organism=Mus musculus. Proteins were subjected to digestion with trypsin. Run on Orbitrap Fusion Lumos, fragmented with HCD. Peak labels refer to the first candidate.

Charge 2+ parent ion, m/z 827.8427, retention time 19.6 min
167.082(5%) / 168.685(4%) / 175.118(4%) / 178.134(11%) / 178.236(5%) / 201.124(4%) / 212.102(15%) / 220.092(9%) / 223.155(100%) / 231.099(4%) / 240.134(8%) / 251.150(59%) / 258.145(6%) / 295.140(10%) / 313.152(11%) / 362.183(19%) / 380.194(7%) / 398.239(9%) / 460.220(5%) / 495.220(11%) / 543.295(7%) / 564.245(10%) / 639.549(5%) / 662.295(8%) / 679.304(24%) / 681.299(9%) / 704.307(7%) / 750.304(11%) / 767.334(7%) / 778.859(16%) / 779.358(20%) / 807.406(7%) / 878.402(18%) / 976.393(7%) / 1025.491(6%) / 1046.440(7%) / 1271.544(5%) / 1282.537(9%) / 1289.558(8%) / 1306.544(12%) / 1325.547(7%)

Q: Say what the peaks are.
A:
212.102: internal PN
220.092: y(2)
223.155: a(2)
240.134: internal EK-H2O
251.150: b(2)
258.145: internal EK
295.140: internal PNT-H2O
313.152: internal PNT
362.183: b(3)-H2O
380.194: b(3)
460.220: internal PNTF
495.220: b(4)
564.245: b(5)-H3PO4
679.304: y(6)
750.304: b(7)-H3PO4
778.859: precursor-H3PO4^2
779.358: precursor-H3PO4^2 M+1
807.406: y(7)
878.402: b(8)-H3PO4
1306.544: y(12)-H3PO4

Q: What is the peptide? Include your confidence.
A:
  HIEDS(ph)GEKPNTFSN (high, 99%)

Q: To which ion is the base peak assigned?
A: Ion: a(2). m/z: 223.155. Corresponds to the first 2 residues (HI), charge 1+, minus CO.

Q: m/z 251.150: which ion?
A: The peak at m/z 251.150 comes from b(2), that is, the first 2 residues (HI), charge 1+.